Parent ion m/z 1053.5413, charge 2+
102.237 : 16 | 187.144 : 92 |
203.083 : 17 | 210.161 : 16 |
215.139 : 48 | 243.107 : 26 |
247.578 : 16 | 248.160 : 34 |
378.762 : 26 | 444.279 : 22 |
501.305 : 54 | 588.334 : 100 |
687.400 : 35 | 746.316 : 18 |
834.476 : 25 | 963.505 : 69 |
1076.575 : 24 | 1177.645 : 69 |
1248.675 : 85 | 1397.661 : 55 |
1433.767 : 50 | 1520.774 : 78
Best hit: TIENQSGQATIEFVSGPVTK (confidence 0.99)
Modifications: none | Formula: C91H148N24O33 | Calculated mass: 2105.0641 Da | Matched intensity: 81% | Bond coverage: 12 of 19 | Taxon: Bacillus subtilis | Order not fixed by the main ion series: T1-I2, E3-Q5, G7-Q8, T10-I11, P17-V18, T19-K20
Fragment matches: 187.144 (a(2)), 215.139 (b(2)), 243.107 (internal NQ), 248.160 (y(2)), 444.279 (y(4)), 501.305 (y(5)), 588.334 (y(6)), 687.400 (y(7)), 834.476 (y(8)), 963.505 (y(9)), 1177.645 (y(11)), 1248.675 (y(12)), 1433.767 (y(14)), 1520.774 (y(15))

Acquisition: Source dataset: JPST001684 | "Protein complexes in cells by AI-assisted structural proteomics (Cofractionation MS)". The sample was sourced from Bacillus subtilis subsp. subtilis str. 168. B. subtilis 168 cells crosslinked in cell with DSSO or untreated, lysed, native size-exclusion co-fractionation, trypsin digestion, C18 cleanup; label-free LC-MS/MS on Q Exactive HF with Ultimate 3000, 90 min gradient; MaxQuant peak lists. Experimental condition: strain: 168. Digestion of the proteins employed trypsin.